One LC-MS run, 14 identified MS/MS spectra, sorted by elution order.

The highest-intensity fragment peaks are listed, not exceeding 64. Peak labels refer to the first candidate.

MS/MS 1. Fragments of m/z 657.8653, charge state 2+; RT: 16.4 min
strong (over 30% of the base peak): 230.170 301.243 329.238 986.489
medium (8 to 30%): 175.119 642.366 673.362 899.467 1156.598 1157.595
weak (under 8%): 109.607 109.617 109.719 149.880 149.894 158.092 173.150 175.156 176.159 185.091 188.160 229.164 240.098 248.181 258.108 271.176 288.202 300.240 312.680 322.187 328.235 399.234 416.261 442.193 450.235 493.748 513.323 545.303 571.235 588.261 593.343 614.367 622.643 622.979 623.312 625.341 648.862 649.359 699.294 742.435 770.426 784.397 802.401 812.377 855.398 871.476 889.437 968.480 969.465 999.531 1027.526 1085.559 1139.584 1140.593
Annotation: 986.489 [y8]; 230.170 [tag ion]; 329.238 [b1]; 301.243 [a1]; 175.119 [y1]; 673.362 [y5]; 899.467 [b6]; 642.366 [b4]; 416.261 [y3]; 969.465 [y8-NH3]; 770.426 [b5]; 1027.526 [b7]; 889.437 [y7]; 158.092 [y1-NH3]; 699.294 [int. PSEQEQ]; 968.480 [y8-H2O]; 271.176 [y2-NH3]; 571.235 [int. PSEQE]; 493.748 [y8(2+)]; 442.193 [int. PSEQ]; 513.323 [b3]; 649.359 [p-H2O(2+) iso1]; 802.401 [y6]; 648.862 [p-H2O(2+)]; 258.108 [int. EQ]; 871.476 [a6]; 288.202 [y2]; 545.303 [y4]; 999.531 [a7]; 240.098 [int. EQ-H2O]; 784.397 [y6-H2O]; 614.367 [a4]; 399.234 [y3-NH3]; 185.091 [int. PS]
Candidates: {"(+229.16)-VPSEQEQLR": "secure, 99%"}
Bonds covered: 8 of 8
From protein: Regulator of nonsense transcripts 1 homolog (UPF1, Q9FJR0)
Neutral mass: 1313.716 Da
Residues the ladder does not order: none

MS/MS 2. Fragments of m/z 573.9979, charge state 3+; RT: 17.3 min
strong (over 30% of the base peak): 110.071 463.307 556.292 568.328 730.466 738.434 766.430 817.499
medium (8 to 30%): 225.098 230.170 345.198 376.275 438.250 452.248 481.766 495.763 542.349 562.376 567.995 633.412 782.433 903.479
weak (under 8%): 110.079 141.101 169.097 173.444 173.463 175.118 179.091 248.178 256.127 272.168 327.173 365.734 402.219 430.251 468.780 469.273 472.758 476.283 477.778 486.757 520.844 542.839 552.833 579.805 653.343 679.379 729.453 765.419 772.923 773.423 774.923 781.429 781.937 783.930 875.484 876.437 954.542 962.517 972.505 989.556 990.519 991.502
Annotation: 730.466 [y5]; 766.430 [b6]; 110.071 [immonium H]; 556.292 [b4]; 738.434 [a6]; 463.307 [y2]; 817.499 [y6]; 568.328 [p-NH3(3+)]; 567.995 [p-H2O(3+)]; 452.248 [b7(2+)]; 495.763 [b8(2+)]; 562.376 [y3]; 633.412 [y4]; 230.170 [tag ion]; 376.275 [y1]; 225.098 [int. HS]; 345.198 [b1]; 903.479 [b7]; 653.343 [b5]; 169.097 [int. PA]; 468.780 [y7-H2O(2+)]; 402.219 [b2]; 486.757 [b8-H2O(2+)]; 990.519 [b8]; 365.734 [y5(2+)]; 256.127 [int. SPA]; 954.542 [y7]; 962.517 [a8]; 477.778 [y7(2+)]; 469.273 [y7-NH3(2+)]; 579.805 [b10(2+)]; 141.101 [int. PA-CO]; 972.505 [b8-H2O]
Candidates: {"(+229.16)-DGPGPLHSPAVSK(+229.16)": "secure, 99%"}
Bonds covered: 11 of 12
Neutral mass: 1718.972 Da
Residues the ladder does not order: P3-G4

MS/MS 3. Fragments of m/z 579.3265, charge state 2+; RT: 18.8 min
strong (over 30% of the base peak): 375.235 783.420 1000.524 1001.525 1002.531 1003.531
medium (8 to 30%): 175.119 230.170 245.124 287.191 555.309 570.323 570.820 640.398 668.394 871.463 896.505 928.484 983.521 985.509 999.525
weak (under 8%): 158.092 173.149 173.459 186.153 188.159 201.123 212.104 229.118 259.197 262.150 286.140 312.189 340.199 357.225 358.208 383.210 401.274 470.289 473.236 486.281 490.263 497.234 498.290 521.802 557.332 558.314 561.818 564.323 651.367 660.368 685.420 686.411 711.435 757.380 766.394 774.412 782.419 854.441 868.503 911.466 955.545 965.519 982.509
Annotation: 783.420 [b6]; 375.235 [y3]; 175.119 [y1]; 230.170 [tag ion]; 555.309 [b4]; 570.820 [p-NH3(2+)]; 570.323 [p-H2O(2+)]; 871.463 [y8]; 287.191 [b1]; 245.124 [y2-NH3]; 896.505 [b7]; 668.394 [b5]; 640.398 [a5]; 158.092 [y1-NH3]; 498.290 [b3]; 259.197 [a1]; 262.150 [y2]; 660.368 [y6]; 473.236 [y4-NH3]; 766.394 [b6-NH3]; 490.263 [y4]; 757.380 [y7-NH3]; 357.225 [y3-H2O]; 358.208 [y3-NH3]; 201.123 [int. LS]; 497.234 [int. PNGLD]; 774.412 [y7]; 868.503 [a7]; 965.519 [b8-H2O]; 229.118 [int. LD]; 854.441 [y8-NH3]; 286.140 [int. GLD]; 212.104 [int. PN]; 651.367 [b5-NH3]; 470.289 [a3]
Candidates: {"(+229.16)-GPNGLDLSR": "secure, 99%"}
Bonds covered: 8 of 8
From protein: Photosystem II CP43 reaction center protein (psbC, P56778)
Neutral mass: 1156.638 Da
Residues the ladder does not order: none

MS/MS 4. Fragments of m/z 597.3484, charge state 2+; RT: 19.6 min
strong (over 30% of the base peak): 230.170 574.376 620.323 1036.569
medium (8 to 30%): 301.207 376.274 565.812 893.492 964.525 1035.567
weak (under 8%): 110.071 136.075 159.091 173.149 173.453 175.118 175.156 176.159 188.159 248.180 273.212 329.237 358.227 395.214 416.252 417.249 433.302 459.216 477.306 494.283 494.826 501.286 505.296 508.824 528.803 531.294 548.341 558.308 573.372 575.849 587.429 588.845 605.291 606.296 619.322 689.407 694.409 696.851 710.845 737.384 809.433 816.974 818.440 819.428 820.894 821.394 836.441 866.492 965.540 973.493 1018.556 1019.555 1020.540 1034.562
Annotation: 620.323 [b4]; 574.376 [y3]; 230.170 [tag ion]; 376.274 [y1]; 893.492 [y6]; 301.207 [b1]; 273.212 [a1]; 477.306 [a3]; 505.296 [b3]; 358.227 [b2]; 689.407 [y4]
Candidates: {"(+229.16)-AGFDPTK(+229.16)": "probable, 95%"}
Bonds covered: 5 of 6
Neutral mass: 1192.682 Da
Residues the ladder does not order: P5-T6

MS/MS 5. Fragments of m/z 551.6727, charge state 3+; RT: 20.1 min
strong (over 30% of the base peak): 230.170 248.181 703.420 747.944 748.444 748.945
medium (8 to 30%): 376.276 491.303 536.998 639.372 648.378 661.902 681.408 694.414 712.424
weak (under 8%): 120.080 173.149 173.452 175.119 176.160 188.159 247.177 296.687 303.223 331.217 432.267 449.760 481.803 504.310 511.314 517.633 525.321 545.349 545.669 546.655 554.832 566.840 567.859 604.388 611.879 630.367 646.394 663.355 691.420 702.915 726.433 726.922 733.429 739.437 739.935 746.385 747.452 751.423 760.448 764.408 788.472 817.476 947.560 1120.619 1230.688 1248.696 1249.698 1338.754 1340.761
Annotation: 230.170 [tag ion]; 376.276 [y1]; 639.372 [b9(2+)]; 661.902 [y9(2+)]; 545.669 [p-H2O(3+)]; 545.349 [b3]; 432.267 [b2]; 331.217 [b1]; 788.472 [b5]; 554.832 [y7(2+)]; 630.367 [b9-H2O(2+)]; 303.223 [a1]; 511.314 [y6(2+)]
Candidates: {"(+229.16)-TTISRVLYNK(+229.16)": "probable, 90%"}
Bonds covered: 6 of 9
Neutral mass: 1651.996 Da
Residues the ladder does not order: V6-N9

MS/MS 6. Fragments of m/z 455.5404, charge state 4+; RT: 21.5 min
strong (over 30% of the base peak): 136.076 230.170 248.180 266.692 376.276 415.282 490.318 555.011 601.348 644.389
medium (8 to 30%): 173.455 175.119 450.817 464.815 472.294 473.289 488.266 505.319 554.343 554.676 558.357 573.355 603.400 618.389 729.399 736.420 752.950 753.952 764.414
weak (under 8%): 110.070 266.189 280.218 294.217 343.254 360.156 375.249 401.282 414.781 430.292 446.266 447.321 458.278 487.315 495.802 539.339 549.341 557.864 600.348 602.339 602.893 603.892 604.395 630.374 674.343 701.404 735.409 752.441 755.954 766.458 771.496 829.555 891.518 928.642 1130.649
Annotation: 266.692 [y2(2+)]; 230.170 [tag ion]; 644.389 [b7(2+)]; 415.282 [b3(2+)]; 464.815 [b4(2+)]; 175.119 [y1]; 495.802 [y6(2+)]; 829.555 [b3]; 446.266 [y5(2+)]; 360.156 [int. PFD]; 294.217 [b1(2+)]; 891.518 [y5]; 630.374 [y3-NH3]
Candidates: {"(+229.16)-K(+229.16)LEVPFDK(+229.16)R": "secure, 98%"}
Bonds covered: 5 of 8
Neutral mass: 1818.132 Da
Residues the ladder does not order: L2-E3, P5-D7

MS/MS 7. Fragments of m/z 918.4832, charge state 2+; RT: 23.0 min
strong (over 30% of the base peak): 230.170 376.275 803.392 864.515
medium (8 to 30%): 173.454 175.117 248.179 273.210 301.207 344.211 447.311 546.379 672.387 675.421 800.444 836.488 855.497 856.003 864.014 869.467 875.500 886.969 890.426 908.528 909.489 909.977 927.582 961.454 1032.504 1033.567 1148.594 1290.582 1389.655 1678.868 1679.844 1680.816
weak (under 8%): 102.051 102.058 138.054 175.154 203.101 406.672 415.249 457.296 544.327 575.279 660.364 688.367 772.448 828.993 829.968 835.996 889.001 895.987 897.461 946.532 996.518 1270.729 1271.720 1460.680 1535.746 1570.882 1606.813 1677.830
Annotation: 230.170 [tag ion]; 803.392 [b5]; 376.275 [y1]; 1033.567 [y8]; 447.311 [y2]; 909.977 [p-NH3(2+)]; 546.379 [y3]; 1290.582 [b10]; 301.207 [b1]; 961.454 [b7]; 890.426 [b6]; 875.500 [y6]; 1389.655 [b11]; 675.421 [y4]; 1148.594 [y9]; 1032.504 [b8]; 273.210 [a1]; 575.279 [b3]; 946.532 [y7]; 688.367 [b4]; 1460.680 [b12]; 1535.746 [y12]; 415.249 [b2]; 660.364 [a4]
Candidates: {"(+229.16)-ANC(+57.02)LDSAAEEVAK(+229.16)": "secure, 99%"}
Bonds covered: 12 of 12
Neutral mass: 1834.952 Da
Residues the ladder does not order: none

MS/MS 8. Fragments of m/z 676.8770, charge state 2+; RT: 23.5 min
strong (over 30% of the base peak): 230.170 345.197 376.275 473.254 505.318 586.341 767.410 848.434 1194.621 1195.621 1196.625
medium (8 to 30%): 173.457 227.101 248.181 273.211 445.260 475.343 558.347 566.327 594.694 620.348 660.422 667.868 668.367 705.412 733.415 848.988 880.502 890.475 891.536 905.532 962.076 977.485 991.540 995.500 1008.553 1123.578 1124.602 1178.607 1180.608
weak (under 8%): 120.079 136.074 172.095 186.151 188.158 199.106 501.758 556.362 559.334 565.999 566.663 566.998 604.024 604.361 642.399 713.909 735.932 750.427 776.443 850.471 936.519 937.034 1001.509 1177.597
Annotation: 230.170 [tag ion]; 848.434 [b5]; 505.318 [y2]; 376.275 [y1]; 345.197 [b1]; 473.254 [b2]; 586.341 [b3]; 767.410 [y4]; 620.348 [y3]; 668.367 [p-NH3(2+)]; 977.485 [b6]; 733.415 [b4]; 1008.553 [y6]; 880.502 [y5]; 667.868 [p-H2O(2+)]; 558.347 [a3]; 991.540 [y6-NH3]; 445.260 [a2]; 705.412 [a4]; 120.079 [immonium F]
Candidates: {"(+229.16)-DQLFDEK(+229.16)": "secure, 99%"}
Bonds covered: 6 of 6
Neutral mass: 1351.739 Da
Residues the ladder does not order: none

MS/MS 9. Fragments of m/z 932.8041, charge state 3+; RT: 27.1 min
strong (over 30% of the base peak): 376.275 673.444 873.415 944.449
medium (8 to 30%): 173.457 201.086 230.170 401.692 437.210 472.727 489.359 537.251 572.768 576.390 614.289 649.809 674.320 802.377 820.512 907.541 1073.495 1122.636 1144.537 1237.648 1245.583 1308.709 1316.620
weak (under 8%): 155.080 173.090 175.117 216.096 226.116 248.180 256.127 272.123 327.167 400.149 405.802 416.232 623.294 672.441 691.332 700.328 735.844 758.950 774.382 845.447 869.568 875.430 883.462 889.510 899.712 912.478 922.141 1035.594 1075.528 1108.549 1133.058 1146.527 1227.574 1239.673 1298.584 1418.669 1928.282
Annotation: 673.444 [y4]; 944.449 [b7]; 376.275 [y1]; 873.415 [b6]; 1073.495 [b8]; 820.512 [y5]; 1144.537 [b9]; 802.377 [b5]; 907.541 [y6]; 230.170 [tag ion]; 1122.636 [y8]; 489.359 [y2]; 1237.648 [y9]; 1245.583 [b10]; 201.086 [int. AE]; 1316.620 [b11]; 1308.709 [y10]; 576.390 [y3]; 674.320 [b4]; 173.090 [int. AT]; 1035.594 [y7]; 774.382 [a5]; 155.080 [int. AT-H2O]; 416.232 [b2]; 272.123 [int. AAE]; 216.096 [int. SQ]; 1227.574 [b10-H2O]
Candidates: {"(+229.16)-ADEEQAAEATATAADSQSFPSLK(+229.16)": "secure, 99%"}
Bonds covered: 19 of 22
Neutral mass: 2795.390 Da
Residues the ladder does not order: A1-D2, T12-A13

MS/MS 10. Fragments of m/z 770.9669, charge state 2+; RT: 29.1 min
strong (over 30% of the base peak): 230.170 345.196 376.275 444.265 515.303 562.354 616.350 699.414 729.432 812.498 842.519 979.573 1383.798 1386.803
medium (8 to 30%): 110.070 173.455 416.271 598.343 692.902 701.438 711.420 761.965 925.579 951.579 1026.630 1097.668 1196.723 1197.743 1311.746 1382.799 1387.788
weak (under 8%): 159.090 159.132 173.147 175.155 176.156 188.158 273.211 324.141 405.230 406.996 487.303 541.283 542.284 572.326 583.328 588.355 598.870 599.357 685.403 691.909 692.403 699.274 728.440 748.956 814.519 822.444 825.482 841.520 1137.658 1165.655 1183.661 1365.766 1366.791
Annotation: 562.354 [y2]; 842.519 [b6]; 699.414 [y3]; 729.432 [b5]; 616.350 [b4]; 376.275 [y1]; 230.170 [tag ion]; 345.196 [b1]; 812.498 [y4]; 979.573 [b7]; 515.303 [b3]; 444.265 [b2]; 711.420 [b5-H2O]; 1097.668 [y7]; 1026.630 [y6]; 416.271 [a2]; 598.343 [b4-H2O]; 1196.723 [y8]; 761.965 [p-H2O(2+)]; 701.438 [a5]; 925.579 [y5]; 110.070 [immonium H]; 951.579 [a7]; 1165.655 [b8]; 1137.658 [a8]; 598.870 [y8(2+)]; 588.355 [a4]; 814.519 [a6]; 487.303 [a3]; 159.090 [immonium W]; 583.328 [b8(2+)]
Candidates: {"(+229.16)-DVATILHWK(+229.16)": "secure, 99%"}
Bonds covered: 8 of 8
From protein: Beta carbonic anhydrase 1, chloroplastic (BCA1, P27140)
Neutral mass: 1539.919 Da
Residues the ladder does not order: none

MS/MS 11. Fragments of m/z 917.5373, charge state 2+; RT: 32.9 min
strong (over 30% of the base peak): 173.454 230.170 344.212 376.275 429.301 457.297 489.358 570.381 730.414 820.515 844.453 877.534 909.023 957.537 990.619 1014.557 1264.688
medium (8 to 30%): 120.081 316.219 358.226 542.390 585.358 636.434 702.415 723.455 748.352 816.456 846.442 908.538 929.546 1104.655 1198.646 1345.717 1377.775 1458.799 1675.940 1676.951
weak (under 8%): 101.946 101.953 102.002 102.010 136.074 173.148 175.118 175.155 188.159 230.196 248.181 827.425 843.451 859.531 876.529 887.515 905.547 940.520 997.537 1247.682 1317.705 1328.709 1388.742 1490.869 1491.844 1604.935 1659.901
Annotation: 877.534 [y6]; 230.170 [tag ion]; 376.275 [y1]; 457.297 [b2]; 844.453 [b5]; 570.381 [b3]; 957.537 [b6]; 344.212 [b1]; 820.515 [y5]; 909.023 [p-NH3(2+)]; 1014.557 [b7]; 1264.688 [y9]; 730.414 [b4]; 990.619 [y7]; 489.358 [y2]; 429.301 [a2]; 1104.655 [y8]; 929.546 [a6]; 908.538 [p-H2O(2+)]; 816.456 [a5]; 636.434 [y3]; 1377.775 [y10]; 120.081 [immonium F]; 702.415 [a4]; 1458.799 [b11]; 316.219 [a1]; 542.390 [a3]; 1198.646 [b9]; 1345.717 [b10]; 723.455 [y4]; 859.531 [y6-H2O]; 1490.869 [y11]; 827.425 [b5-NH3]; 940.520 [b6-NH3]; 1247.682 [y9-NH3]; 997.537 [b7-NH3]
Candidates: {"(+229.16)-NLLC(+57.02)NLGPSFIK(+229.16)": "secure, 99%"}
Bonds covered: 11 of 11
Neutral mass: 1833.060 Da
Residues the ladder does not order: none

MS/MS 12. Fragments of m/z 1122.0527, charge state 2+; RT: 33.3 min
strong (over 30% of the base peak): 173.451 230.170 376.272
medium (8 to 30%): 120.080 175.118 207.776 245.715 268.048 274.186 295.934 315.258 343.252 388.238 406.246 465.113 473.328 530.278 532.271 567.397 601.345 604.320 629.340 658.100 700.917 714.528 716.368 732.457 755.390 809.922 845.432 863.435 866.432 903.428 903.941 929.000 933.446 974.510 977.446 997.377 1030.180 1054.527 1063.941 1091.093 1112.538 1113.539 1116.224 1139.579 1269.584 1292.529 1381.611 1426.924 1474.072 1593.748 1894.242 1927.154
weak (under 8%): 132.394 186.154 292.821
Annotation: 230.170 [tag ion]; 530.278 [b3]; 532.271 [y4]; 1269.584 [b10]; 974.510 [y8]; 175.118 [y1]; 1113.539 [p-NH3(2+)]; 863.435 [b6]; 903.428 [b7-NH3]; 601.345 [a4]; 716.368 [b5]; 629.340 [b4]; 120.080 [immonium F]; 388.238 [a2]; 845.432 [b6-H2O]; 274.186 [y2]
Candidates: {"(+229.16)-GENVSFGSFDILTDEEVR": "probable, 90%"}
Bonds covered: 8 of 17
Neutral mass: 2242.091 Da
Residues the ladder does not order: G1-N3, G7-D10, I11-D14

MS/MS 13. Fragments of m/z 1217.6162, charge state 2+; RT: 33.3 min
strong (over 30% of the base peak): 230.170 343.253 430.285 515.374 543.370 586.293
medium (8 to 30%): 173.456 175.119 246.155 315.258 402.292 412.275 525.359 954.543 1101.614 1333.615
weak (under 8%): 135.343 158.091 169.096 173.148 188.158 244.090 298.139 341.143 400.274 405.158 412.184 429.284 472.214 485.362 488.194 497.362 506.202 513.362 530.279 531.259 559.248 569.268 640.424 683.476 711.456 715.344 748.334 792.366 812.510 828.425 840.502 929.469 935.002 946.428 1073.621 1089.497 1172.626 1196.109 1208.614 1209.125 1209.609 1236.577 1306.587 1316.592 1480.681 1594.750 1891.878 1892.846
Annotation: 430.285 [b2]; 543.370 [b3]; 586.293 [y5]; 515.374 [a3]; 230.170 [tag ion]; 343.253 [b1]; 1333.615 [y11]; 315.258 [a1]; 525.359 [b3-H2O]; 1101.614 [b8]; 954.543 [b7]; 246.155 [y2]; 412.275 [b2-H2O]; 402.292 [a2]; 175.119 [y1]; 569.268 [y5-NH3]; 840.502 [b6]; 711.456 [b5]; 1209.125 [p-H2O(2+) iso1]; 929.469 [y8]; 412.184 [int. PAEN]; 715.344 [y6]; 1594.750 [y13]; 1480.681 [y12]; 828.425 [y7]; 559.248 [int. PAENF]; 1073.621 [a8]; 1089.497 [y9]; 1236.577 [y10]; 341.143 [int. EPN]; 748.334 [int. PFC(+57.02)TIE]; 1208.614 [p-H2O(2+)]; 298.139 [int. PAE]; 169.096 [int. PA]; 244.090 [int. EN]; 158.091 [y1-NH3]; 640.424 [b4]; 1891.878 [y16]; 812.510 [a6]; 946.428 [y16(2+)]; 1316.592 [y11-NH3]; 405.158 [int. PFC(+57.02)]; 472.214 [y4-NH3]
Candidates: {"(+229.16)-LSIPAENFPFC(+57.02)TIEPNEAR": "secure, 99%"}
Bonds covered: 16 of 18
From protein: Obg-like ATPase 1 (YchF1, Q9SA73)
Neutral mass: 2433.218 Da
Residues the ladder does not order: P15-E17

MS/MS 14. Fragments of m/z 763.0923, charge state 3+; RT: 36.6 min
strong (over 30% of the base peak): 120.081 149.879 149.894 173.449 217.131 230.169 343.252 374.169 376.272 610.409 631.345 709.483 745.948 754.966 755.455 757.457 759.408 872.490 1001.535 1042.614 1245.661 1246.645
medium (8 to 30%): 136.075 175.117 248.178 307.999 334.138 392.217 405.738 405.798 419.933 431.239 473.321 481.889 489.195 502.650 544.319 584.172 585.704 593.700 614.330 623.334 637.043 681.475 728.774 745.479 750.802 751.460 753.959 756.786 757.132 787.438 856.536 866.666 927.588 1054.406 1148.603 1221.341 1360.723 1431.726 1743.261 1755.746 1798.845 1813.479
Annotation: 1042.614 [b8]; 709.483 [b5]; 120.081 [immonium F]; 1245.661 [y10]; 343.252 [b1]; 610.409 [b4]; 631.345 [y5]; 872.490 [y7]; 759.408 [y6]; 374.169 [int. PFE]; 1001.535 [y8]; 230.169 [tag ion]; 856.536 [b6]; 1148.603 [y9]; 544.319 [y4]; 334.138 [int. FAD]; 927.588 [b7]; 175.117 [y1]; 623.334 [y10(2+)]; 614.330 [y5-NH3]; 489.195 [int. DPFE]; 431.239 [y3]; 1431.726 [y12]
Candidates: {"(+229.16)-LPLGVFADPFELQSLQQR": "secure, 99%"}
Bonds covered: 14 of 17
Neutral mass: 2286.255 Da
Residues the ladder does not order: P2-G4

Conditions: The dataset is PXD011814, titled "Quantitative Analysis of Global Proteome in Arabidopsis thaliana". The material is from Arabidopsis thaliana. Recorded for this sample: material: seedling. Enzyme used for proteolysis: trypsin. Run on Q Exactive, fragmented with HCD.